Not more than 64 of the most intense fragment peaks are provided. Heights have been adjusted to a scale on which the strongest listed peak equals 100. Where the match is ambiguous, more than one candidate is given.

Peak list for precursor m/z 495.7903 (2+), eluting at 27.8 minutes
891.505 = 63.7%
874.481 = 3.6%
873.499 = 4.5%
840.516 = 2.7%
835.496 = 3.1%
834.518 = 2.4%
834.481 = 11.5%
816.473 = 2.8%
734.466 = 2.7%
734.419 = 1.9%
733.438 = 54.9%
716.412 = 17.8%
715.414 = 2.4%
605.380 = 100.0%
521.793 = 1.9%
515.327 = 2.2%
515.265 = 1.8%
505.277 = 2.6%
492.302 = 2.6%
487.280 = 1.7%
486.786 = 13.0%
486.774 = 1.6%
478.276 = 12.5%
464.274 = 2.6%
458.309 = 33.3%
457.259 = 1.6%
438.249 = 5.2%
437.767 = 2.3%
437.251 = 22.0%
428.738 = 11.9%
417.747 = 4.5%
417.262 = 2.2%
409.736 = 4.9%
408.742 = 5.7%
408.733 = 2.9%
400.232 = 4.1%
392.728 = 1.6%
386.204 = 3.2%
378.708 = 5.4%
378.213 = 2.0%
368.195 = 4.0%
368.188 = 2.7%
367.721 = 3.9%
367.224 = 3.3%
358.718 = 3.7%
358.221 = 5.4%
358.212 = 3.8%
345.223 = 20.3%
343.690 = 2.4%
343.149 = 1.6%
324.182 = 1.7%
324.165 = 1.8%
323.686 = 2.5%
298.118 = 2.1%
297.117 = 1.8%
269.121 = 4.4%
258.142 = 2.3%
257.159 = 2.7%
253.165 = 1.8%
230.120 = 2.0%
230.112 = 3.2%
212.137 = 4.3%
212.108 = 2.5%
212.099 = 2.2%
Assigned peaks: 230.112 internal-TQ, 258.142 b3, 345.223 y3, 358.212 a4, 367.224 y6²⁺, 368.195 b4-H2O, 386.204 b4, 392.728 b7-H2O²⁺, 408.742 y7-H2O²⁺, 417.262 internal-FIR, 417.747 y7²⁺, 437.251 y8-H2O²⁺, 458.309 y4, 486.786 precursor-H2O²⁺, 487.280 precursor-NH3²⁺, 515.265 b5-H2O, 605.380 y5, 716.412 y6-NH3, 733.438 y6, 816.473 y7-H2O, 834.481 y7, 873.499 y8-H2O, 874.481 y8-NH3, 891.505 y8
Proposed peptide: VGTQFIRGI
Chance of being right: 99%
Modifications: none
Chemical formula: C45H75N13O12
Theoretical neutral mass: 989.5658 Da
Bonds covered: 6 of 8
Source protein: Broad substrate specificity ATP-binding cassette transporter ABCG2 (Abcg2, Q7TMS5)
Residues: 177-185
Order taken from the database: R7-I9

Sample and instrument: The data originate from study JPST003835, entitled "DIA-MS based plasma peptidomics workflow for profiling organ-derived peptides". organism=Mus musculus. The sample: material: plasma; extract: endogenous peptide extract. Protease treatment was omitted before the peptides were measured. MS instrument: timsTOF HT.